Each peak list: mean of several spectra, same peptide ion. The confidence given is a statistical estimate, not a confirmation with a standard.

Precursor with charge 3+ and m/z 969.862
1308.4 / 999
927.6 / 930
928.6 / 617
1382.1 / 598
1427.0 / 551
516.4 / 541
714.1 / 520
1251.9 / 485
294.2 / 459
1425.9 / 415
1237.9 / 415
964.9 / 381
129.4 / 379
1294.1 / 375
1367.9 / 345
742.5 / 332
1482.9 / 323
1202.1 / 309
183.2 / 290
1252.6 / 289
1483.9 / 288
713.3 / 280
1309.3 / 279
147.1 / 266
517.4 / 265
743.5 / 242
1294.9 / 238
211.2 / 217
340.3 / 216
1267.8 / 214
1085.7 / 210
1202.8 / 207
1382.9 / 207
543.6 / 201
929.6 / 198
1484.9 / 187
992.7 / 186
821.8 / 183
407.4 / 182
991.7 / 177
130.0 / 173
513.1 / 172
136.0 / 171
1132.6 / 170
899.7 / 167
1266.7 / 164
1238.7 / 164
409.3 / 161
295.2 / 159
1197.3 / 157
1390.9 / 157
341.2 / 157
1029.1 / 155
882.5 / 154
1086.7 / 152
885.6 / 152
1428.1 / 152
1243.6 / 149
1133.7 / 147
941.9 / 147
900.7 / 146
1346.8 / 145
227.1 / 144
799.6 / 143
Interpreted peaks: 147.1 [y1 +K] | 294.2 [y2 +F] | 407.4 [y3 +L] | 1085.7 [y9] | 543.6 [y9²⁺] | 1425.9 [y12 +PNE] | 713.3 [y12²⁺] | 821.8 [y14²⁺ +SE] | 136.0 [b2²⁺ +RI] | 516.4 [b4 +FV] | 742.5 [b6 +PE] | 799.6 [b7 +G] | 927.6 [b8 +Q] | 1266.7 [b11 +PLE] | 1482.9 [b13 +SE] | 1202.1 [b21²⁺] | 129.4 [a1] | 513.1 [b9²⁺ or y13-H2O³⁺] | 928.6 [b8 isotope] | 1086.7 [y9 isotope] | 1483.9 [b13 isotope]
ID: RIFVPEGQPLESEPNEPLRVNVLFK
Confidence: high, 99%
Modified residues: none; Theoretical neutral mass: 2906.5654 Da; Backbone bonds with an ion: 12 of 24; Order taken from the database: R1-I2, F3-V4, P5-E6, P9-E11, S12-E13, P14-E16, P17-N21

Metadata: The material is from Zea mays. Fragmentation: HCD. Fragment m/z values are accurate only to about 0.5.